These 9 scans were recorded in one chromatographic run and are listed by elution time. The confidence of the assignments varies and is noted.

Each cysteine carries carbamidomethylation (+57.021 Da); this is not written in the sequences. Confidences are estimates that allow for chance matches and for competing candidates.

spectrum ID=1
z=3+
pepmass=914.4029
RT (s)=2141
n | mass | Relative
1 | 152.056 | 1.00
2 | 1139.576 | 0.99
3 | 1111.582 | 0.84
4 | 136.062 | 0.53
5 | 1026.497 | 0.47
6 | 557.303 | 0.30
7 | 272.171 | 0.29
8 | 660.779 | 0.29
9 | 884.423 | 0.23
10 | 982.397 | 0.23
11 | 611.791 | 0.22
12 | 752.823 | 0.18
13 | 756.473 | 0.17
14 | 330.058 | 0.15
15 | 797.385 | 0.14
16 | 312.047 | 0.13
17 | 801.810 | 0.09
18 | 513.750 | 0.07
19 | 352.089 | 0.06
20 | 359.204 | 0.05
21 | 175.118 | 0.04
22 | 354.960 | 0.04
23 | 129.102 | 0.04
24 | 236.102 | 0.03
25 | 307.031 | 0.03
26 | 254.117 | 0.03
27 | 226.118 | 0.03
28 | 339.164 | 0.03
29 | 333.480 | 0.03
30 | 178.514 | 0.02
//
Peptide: ATASPRPSSGNIPSS(+79.97)PTASGGGS(+79.97)PTSPR
Estimated confidence: medium, 70%
Other contenders: ATASPRPSSGNIPS(+79.97)SPTASGGGS(+79.97)PTSPR [very low, 15%]
Too few site-determining ions to place the modification firmly.
Interpreted peaks under the best match: y1 = 175.118; b3-H2O = 226.118; y2 = 272.171; int PSS(+79.97) = 352.089; y3 = 359.204; b11^2+ = 513.750; y5 = 557.303; y14-H3PO4^2+ = 660.779; y16-H3PO4^2+ = 752.823; y9-H3PO4 = 797.385; y16^2+ = 801.810; y10-H3PO4 = 884.423; y10 = 982.397; b11 = 1026.497; a12 = 1111.582; b12 = 1139.576

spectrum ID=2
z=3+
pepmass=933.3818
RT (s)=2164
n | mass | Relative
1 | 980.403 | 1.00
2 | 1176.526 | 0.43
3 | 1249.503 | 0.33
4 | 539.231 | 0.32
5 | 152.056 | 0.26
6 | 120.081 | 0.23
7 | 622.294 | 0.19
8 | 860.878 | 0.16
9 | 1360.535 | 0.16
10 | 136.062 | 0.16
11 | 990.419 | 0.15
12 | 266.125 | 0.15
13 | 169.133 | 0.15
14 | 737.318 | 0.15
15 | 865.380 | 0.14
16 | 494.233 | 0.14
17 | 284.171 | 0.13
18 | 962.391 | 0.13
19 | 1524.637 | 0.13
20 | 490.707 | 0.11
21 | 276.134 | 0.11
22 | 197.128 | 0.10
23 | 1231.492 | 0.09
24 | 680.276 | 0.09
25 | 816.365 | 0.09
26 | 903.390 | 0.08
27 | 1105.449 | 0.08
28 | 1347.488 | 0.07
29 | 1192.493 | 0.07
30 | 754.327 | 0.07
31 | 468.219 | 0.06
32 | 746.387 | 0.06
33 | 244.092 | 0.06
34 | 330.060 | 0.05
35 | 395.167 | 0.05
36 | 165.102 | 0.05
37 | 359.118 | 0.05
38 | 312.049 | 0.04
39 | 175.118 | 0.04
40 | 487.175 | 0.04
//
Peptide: HQEVQDQDPVFQGSDSSGYQS(+79.97)DHK
Estimated confidence: high, 99%
Theoretical neutral mass: 2797.1253 Da; Explained intensity: 82%; Cleavages seen: 11 of 23
Interpreted peaks: immonium F = 120.081; int PV-CO = 169.133; int PV = 197.128; int QD = 244.092; b2 = 266.125; int FQ = 276.134; y2 = 284.171; int DQD = 359.118; b3 = 395.167; y4-H3PO4 = 468.219; int QDQD = 487.175; b8^2+ = 490.707; b4 = 494.233; b9^2+ = 539.231; b5 = 622.294; b6 = 737.318; y7-H3PO4 = 816.365; y16-H3PO4^2+ = 860.878; b7 = 865.380; y8-H3PO4 = 903.390; b8-H2O = 962.391; b8 = 980.403; y9-H3PO4 = 990.419; y10-H3PO4 = 1105.449; b10 = 1176.526; y11-H3PO4 = 1192.493; y12-H3PO4 = 1249.503; y12 = 1347.488; y14-H3PO4 = 1524.637

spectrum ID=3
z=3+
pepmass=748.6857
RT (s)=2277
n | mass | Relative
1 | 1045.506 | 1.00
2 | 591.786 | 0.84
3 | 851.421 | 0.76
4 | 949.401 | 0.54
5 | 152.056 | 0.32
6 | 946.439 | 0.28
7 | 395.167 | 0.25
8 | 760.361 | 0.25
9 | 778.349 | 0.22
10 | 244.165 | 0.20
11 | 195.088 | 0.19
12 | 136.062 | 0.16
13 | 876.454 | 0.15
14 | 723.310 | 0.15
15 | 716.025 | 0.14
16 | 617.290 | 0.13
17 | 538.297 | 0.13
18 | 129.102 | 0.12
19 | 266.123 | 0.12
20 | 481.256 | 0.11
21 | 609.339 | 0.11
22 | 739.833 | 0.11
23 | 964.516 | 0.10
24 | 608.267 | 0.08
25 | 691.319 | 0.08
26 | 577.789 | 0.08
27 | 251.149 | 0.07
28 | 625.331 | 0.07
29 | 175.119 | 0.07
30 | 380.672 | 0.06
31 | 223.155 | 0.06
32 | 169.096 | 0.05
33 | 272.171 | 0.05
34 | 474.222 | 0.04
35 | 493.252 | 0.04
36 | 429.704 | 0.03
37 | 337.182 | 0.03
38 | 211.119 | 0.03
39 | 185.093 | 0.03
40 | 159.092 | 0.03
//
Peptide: HGAEPQASPAVHLPESPQS(+79.97)PK
Estimated confidence: fairly high, 95%
Other contenders: HGAEPQASPAVHLPES(+79.97)PQSPK [very low, 5%]
Too few site-determining ions to place the modification firmly.
Theoretical neutral mass: 2243.0372 Da; Explained intensity: 77%; Cleavages seen: 11 of 20
Interpreted peaks under the best match: y1-H2O = 129.102; int PA = 169.096; int SP = 185.093; b2 = 195.088; int HL-CO = 223.155; y2 = 244.165; int HL = 251.149; b3 = 266.123; b8-H2O^2+ = 380.672; b4 = 395.167; y5-H3PO4 = 538.297; b12^2+ = 591.786; y6-H3PO4 = 625.331; b7 = 691.319; precursor-H3PO4^3+ = 716.025; y6 = 723.310; b8 = 778.349; y8-H3PO4 = 851.421; y17-H3PO4^2+ = 876.454; b10 = 946.439; y8 = 949.401; y9-H3PO4 = 964.516; b11 = 1045.506

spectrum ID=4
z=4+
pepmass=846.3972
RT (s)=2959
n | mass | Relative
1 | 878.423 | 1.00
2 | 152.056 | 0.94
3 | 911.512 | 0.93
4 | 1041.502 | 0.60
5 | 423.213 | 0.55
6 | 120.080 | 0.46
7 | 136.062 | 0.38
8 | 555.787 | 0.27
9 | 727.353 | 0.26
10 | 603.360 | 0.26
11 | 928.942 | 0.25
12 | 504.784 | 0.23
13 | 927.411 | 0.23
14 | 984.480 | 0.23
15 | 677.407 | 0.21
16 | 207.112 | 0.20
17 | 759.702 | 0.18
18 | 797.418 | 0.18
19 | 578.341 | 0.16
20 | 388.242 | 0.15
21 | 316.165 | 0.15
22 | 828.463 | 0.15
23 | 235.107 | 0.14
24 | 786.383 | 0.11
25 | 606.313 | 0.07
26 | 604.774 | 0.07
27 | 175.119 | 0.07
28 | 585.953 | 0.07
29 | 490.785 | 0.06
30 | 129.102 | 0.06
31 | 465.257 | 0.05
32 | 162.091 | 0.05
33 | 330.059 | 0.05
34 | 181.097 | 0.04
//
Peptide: FSVIRPQT(+79.97)PPPQTPSSCLTPVS(+79.97)PGTSDGRR
Estimated confidence: fairly high, 85%
Theoretical neutral mass: 3381.5578 Da; Explained intensity: 67%; Cleavages seen: 8 of 29
Interpreted peaks: immonium F = 120.080; y1 = 175.119; a2 = 207.112; b2 = 235.107; b3-H2O = 316.165; y3 = 388.242; y8^2+ = 423.213; b9-H3PO4^2+ = 504.784; y11-H3PO4^2+ = 555.787; b5 = 603.360; y11^2+ = 604.774; y12-H3PO4^2+ = 606.313; y15-H3PO4^2+ = 786.383; b7 = 828.463; y17-H3PO4^2+ = 878.423; b8-H3PO4 = 911.512; y17^2+ = 927.411; y18-H3PO4^2+ = 928.942; y20-H3PO4^2+ = 1041.502

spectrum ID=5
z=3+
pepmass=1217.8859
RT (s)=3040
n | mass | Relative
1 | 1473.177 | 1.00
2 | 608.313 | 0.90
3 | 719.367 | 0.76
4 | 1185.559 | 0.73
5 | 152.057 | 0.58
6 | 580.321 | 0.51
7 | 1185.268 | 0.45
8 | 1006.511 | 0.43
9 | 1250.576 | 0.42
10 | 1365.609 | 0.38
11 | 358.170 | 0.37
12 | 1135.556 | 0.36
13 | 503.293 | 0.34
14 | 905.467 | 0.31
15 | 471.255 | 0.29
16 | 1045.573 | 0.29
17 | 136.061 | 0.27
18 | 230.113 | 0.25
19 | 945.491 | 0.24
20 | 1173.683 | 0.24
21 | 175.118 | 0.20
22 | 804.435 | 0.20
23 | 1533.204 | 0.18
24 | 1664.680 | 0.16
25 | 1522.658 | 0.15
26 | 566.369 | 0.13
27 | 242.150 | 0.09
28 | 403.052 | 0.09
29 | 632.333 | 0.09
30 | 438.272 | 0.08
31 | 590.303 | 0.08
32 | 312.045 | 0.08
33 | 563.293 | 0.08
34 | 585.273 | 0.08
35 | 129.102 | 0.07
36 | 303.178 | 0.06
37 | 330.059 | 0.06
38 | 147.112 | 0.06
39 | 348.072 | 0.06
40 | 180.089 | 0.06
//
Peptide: TQQLHPVLQKPSVFGNDS(+79.97)DDDDETSVSESLQR
Estimated confidence: fairly high, 95%
Theoretical neutral mass: 3650.6374 Da; Explained intensity: 62%; Cleavages seen: 17 of 31
Interpreted peaks: y1 = 175.118; b2 = 230.113; int QL = 242.150; y2 = 303.178; b3 = 358.170; int PVLQ = 438.272; b4 = 471.255; y4 = 503.293; a5 = 580.321; b5-H2O = 590.303; b5 = 608.313; y5 = 632.333; y6 = 719.367; b7 = 804.435; y8 = 905.467; b17^2+ = 945.491; y9 = 1006.511; b9 = 1045.573; y10 = 1135.556; y11 = 1250.576; y12 = 1365.609; y27^2+ = 1522.658; y15-H3PO4 = 1664.680

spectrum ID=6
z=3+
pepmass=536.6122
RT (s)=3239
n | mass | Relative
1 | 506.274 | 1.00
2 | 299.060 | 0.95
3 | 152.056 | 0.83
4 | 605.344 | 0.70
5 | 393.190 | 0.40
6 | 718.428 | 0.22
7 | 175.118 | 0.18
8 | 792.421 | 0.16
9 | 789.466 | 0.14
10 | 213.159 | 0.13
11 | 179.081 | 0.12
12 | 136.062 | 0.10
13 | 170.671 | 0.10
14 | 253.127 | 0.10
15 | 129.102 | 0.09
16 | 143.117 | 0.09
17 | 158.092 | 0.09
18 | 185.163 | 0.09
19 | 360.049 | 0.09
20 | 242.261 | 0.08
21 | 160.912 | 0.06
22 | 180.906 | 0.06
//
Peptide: KEPVT(+79.97)PSALVLMSR
Estimated confidence: medium, 80%
Other contenders: KEPVTPS(+79.97)ALVLMSR [very low, 10%]
Too few site-determining ions to place the modification firmly.
Interpreted peaks under the best match: y1-NH3 = 158.092; y1 = 175.118; int LV-CO = 185.163; int LV = 213.159; y3 = 393.190; y4 = 506.274; y5 = 605.344; y6 = 718.428; y7 = 789.466; b8-H3PO4 = 792.421

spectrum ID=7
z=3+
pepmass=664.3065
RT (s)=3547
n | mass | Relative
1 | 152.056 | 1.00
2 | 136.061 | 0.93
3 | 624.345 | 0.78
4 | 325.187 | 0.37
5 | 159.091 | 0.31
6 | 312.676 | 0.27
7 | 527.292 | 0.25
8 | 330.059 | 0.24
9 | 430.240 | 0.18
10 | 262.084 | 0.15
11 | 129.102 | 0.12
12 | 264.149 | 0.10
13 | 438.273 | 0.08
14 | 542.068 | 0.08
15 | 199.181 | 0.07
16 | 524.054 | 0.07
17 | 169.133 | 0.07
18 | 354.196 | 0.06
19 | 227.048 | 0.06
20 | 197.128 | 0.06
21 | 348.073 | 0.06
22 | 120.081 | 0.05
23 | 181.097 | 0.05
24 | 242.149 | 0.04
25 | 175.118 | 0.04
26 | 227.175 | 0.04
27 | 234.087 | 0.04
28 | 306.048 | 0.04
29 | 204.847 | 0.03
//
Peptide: TCPVQLWVDST(+79.97)PPPGTR
Estimated confidence: low, 50%
Other contenders: TCPVQLWVDS(+79.97)TPPPGTR [low, 40%]
Too few site-determining ions to place the modification firmly.
Interpreted peaks under the best match: immonium W = 159.091; y1 = 175.118; a2 = 234.087; b2 = 262.084; y5^2+ = 264.149; y6^2+ = 312.676; int PVQ = 325.187; y7-H3PO4^2+ = 354.196; y4 = 430.240; int PVQL = 438.273; y5 = 527.292; y6 = 624.345

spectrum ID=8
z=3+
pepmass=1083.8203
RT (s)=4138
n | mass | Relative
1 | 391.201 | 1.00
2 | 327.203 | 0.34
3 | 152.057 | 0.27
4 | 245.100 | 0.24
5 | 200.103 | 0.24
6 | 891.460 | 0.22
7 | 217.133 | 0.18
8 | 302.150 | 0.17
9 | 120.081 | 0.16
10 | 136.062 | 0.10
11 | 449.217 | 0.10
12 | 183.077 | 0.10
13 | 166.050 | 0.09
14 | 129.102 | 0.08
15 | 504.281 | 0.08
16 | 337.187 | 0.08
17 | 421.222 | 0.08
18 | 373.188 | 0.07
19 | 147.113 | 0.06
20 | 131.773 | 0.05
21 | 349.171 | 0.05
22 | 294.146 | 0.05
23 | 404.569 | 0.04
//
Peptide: AQPFGFIDS(+79.97)DTDAEEERIPAT(+79.97)PVVIPM(+15.99)K
Estimated confidence: very low, 35%
Other contenders: AQPFGFIDSDT(+79.97)DAEEERIPAT(+79.97)PVVIPM(+15.99)K [very low, 20%]
Too few site-determining ions to place the modification firmly.
Interpreted peaks under the best match: immonium F = 120.081; y1-H2O = 129.102; y1 = 147.113; b2-NH3 = 183.077; b2 = 200.103; y2 = 294.146; int PFG = 302.150; y3-CH4SO = 327.203; y3-H2O = 373.188; y3 = 391.201; int PFGF = 449.217; y4 = 504.281

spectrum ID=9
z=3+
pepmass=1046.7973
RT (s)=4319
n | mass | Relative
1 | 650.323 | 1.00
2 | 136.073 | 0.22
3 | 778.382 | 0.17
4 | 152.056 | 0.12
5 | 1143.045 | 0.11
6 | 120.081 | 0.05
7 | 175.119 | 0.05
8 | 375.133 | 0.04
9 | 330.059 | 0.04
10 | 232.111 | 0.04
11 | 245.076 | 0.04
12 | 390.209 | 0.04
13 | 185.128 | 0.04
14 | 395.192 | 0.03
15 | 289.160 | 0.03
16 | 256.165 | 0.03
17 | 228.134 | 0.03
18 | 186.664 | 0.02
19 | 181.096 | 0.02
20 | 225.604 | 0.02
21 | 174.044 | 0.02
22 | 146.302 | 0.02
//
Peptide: ALAPS(+79.97)PPAEFIYYCVDEDELQPYTNR
Estimated confidence: medium, 75%
Other contenders: ALAPSPPAEFIY(+79.97)YCVDEDELQPYTNR [very low, 10%]; ALAPSPPAEFIYY(+79.97)CVDEDELQPYTNR [very low, 5%]
Too few site-determining ions to place the modification firmly.
Interpreted peaks under the best match: immonium F = 120.081; y1 = 175.119; b2 = 185.128; int DE = 245.076; b3 = 256.165; y2 = 289.160; int CVD = 375.133; y3 = 390.209; int PPAE = 395.192; y5 = 650.323; y6 = 778.382

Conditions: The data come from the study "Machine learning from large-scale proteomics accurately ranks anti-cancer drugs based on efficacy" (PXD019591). Sample origin: Homo sapiens. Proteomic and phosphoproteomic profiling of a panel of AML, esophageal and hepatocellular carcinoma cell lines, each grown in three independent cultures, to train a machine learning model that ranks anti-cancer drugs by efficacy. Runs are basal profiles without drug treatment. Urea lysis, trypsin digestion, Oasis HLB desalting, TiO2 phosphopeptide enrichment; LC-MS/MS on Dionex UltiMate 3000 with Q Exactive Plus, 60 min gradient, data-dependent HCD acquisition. The peptides result from digestion with trypsin. Acquisition was done on Q Exactive Plus.